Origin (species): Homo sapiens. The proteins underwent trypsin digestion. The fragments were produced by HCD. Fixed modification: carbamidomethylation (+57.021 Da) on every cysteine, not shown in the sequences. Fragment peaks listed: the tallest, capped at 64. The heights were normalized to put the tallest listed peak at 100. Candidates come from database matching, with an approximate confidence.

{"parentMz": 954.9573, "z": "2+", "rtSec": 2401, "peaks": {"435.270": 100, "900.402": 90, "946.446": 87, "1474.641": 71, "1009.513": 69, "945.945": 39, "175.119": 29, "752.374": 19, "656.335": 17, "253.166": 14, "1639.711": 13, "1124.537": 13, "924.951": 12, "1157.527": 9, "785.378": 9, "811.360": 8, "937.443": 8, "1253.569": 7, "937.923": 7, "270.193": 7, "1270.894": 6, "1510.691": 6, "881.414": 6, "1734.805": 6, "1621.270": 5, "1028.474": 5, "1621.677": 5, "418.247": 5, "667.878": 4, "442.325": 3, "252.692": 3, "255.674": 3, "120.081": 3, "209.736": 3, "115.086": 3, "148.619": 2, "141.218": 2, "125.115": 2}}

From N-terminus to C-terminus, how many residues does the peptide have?
15 residues in total.

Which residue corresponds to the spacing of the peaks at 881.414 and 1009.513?
The residue mass of lysine (K) is 128.095, which matches the gap of 128.099.

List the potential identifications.
LREQEEDKEMADFLR, probability 99%

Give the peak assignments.
imm. F 120.081
y1 175.119
b2-NH3 253.166
b2 270.193
y3-NH3 418.247
y3 435.270
b5 656.335
y6 752.374
b6 785.378
b13++ 811.360
y7 881.414
b7 900.402
precursor-H2O++ 945.945
precursor-NH3++ 946.446
y8 1009.513
y9 1124.537
b9 1157.527
y10 1253.569
b12 1474.641
y12 1510.691
y13 1639.711
b14 1734.805

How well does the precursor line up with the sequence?
Calculation gives m/z 954.9596, hence an error of -2.4 ppm.

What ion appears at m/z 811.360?
That peak, m/z 811.360, is b13++: the first 13 residues (LREQEEDKEMADF), charge 2+.

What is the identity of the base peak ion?
m/z: 435.270 | Ion: y3 | Description: the last 3 residues (FLR), charge 1+

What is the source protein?
bMERB domain-containing protein 1 (BMERB1, Q96MC5), residues 139 to 153.